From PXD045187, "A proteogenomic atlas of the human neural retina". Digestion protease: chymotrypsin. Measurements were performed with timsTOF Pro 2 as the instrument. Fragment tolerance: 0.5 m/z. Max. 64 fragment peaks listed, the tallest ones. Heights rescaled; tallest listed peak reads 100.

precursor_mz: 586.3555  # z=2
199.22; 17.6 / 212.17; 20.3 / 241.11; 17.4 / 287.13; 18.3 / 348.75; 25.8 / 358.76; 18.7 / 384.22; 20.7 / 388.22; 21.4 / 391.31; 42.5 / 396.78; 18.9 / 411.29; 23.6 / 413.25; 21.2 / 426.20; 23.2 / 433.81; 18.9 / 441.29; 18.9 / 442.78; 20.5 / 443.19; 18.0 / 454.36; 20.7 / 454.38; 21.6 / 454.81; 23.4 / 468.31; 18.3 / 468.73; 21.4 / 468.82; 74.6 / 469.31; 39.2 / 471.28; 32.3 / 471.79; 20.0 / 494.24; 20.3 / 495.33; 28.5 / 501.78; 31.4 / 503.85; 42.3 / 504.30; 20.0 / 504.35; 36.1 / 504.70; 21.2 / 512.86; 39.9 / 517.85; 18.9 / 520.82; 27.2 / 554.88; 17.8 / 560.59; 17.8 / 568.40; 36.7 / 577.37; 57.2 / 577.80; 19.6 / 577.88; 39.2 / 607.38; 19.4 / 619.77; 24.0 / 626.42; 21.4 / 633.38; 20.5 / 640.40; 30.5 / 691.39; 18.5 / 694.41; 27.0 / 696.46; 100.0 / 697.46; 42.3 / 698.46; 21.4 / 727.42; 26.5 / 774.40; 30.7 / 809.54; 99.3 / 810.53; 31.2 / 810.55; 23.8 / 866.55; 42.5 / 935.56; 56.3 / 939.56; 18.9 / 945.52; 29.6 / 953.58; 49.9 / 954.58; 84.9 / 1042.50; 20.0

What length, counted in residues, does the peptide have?
It has 11 residues.

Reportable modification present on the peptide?
The answer is no.

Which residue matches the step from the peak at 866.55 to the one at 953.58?
The gap comes to 87.03. The residue that fits is serine (S), residue mass 87.03.

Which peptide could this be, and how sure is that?
* LLKVNQIGSVT (99%)

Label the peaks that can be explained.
[(696.46, "b6"), (809.54, "b7"), (577.37, "precursor-18^2+"), (935.56, "b9-18"), (953.58, "b9"), (866.55, "b8"), (697.46, "b6 isotope"), (568.40, "b5"), (810.53, "b7 isotope"), (945.52, "y9"), (454.38, "b4"), (199.22, "a2")]